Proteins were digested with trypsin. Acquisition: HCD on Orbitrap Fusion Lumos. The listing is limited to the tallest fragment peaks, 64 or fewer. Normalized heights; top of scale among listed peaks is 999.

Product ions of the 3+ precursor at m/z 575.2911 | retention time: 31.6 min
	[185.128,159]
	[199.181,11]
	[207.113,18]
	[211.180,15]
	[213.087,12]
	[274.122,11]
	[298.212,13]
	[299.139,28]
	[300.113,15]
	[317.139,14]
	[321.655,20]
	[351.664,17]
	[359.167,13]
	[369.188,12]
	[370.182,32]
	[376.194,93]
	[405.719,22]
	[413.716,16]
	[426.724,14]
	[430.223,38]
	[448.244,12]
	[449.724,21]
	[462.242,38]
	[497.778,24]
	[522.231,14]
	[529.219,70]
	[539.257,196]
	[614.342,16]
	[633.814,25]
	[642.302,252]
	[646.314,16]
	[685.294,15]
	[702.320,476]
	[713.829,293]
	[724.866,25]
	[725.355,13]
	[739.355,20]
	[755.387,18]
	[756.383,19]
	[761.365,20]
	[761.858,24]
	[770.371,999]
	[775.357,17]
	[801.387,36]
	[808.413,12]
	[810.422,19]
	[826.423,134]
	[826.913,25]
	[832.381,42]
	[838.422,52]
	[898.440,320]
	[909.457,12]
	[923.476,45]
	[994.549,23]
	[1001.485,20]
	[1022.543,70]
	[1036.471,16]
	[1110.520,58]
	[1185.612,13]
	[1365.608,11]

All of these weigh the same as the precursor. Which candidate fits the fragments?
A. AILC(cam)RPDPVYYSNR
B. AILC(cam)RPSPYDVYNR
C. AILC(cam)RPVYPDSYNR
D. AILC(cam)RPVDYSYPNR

A, sequence AILC(cam)RPDPVYYSNR.

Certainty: confident
Labelled peaks: {"y12²⁺": 770.371, "y5": 702.320, "y7": 898.440, "y11²⁺": 713.829, "y4": 539.257, "b2": 185.128, "b7": 826.423, "y3": 376.194, "b9": 1022.543, "int(C(cam)RPD)": 529.219, "y9": 1110.520, "b8": 923.476, "b8²⁺": 462.242, "int(LC(cam)R)": 430.223, "y6": 801.387, "y10²⁺": 633.814, "y13²⁺": 826.913, "y12-NH3²⁺": 761.858, "a9": 994.549, "y7²⁺": 449.724, "y12-H2O²⁺": 761.365, "y5²⁺": 351.664, "b7²⁺": 413.716, "b5": 614.342, "y5-NH3": 685.294, "y4-NH3": 522.231, "int(C(cam)R)": 317.139, "y3-NH3": 359.167, "b10": 1185.612, "b3": 298.212, "int(PD)": 213.087, "int(RPD)": 369.188, "b7-H2O": 808.413, "int(LC(cam))": 274.122}